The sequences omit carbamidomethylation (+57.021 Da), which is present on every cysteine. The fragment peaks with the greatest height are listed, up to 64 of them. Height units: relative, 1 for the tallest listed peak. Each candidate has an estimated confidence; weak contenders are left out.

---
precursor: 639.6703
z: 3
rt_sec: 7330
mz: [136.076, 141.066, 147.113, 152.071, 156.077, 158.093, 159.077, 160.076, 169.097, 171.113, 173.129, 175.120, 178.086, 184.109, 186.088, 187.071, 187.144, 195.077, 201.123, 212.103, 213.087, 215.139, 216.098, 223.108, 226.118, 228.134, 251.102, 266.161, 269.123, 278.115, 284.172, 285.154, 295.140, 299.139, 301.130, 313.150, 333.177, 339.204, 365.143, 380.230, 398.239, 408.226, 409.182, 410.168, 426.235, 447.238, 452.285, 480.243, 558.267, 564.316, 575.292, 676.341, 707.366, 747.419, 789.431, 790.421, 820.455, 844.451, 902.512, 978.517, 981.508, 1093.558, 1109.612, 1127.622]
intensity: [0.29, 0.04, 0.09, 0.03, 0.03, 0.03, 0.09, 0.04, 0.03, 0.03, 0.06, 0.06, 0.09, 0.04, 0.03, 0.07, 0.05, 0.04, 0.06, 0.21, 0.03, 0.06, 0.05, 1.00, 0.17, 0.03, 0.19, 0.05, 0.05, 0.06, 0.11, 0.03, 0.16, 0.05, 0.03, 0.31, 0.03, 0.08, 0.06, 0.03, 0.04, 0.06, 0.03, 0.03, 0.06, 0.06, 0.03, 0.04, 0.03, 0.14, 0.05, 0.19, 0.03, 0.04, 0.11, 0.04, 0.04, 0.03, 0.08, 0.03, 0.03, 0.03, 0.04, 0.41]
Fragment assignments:
- 147.11: y1
- 284.17: y2
- 447.24: y3
- 575.29: y4
- 676.34: y5
- 789.43: y6
- 902.51: y7
- 1127.62: y9
- 564.32: y9²⁺
- 251.10: b2
- 365.14: b3
- 266.16: y2-H2O
- 558.27: y4-NH3
- 1109.61: y9-H2O
- 223.11: a2
- 184.11: internal-NP-CO
- 187.14: internal-TL-CO
- 212.10: internal-NP
- 215.14: internal-TL
- 216.10: internal-NT
- 226.12: internal-PQ
- 278.12: internal-YN
- 295.14: internal-PNT-H2O
- 301.13: internal-YH
- 313.15: internal-PNT
- 339.20: internal-LPQ
- 426.24: internal-PNTL
- 452.29: internal-LPQL
- 136.08: imm(Y)
Proposed peptide: SYNPNTLPQLLTQYHK
Posterior probability: 99%
Other candidates: none
Mods: none
Mass error: +5.1 ppm
Matched intensity: 74%
Bonds covered: 10 of 15
Source protein: Peptidase_M13_N domain-containing protein (nep-17, O45569)
Location: 342-357
Species: Caenorhabditis elegans
Stretches of unproven order: S1-Y2, P4-L7, P8-Q9

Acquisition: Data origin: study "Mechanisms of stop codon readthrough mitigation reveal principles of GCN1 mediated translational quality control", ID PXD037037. Species listed for the study: Caenorhabditis elegans and Homo sapiens. The digest was prepared with trypsin. The mass spectrometer used was Q Exactive HF, with HCD as the fragmentation method.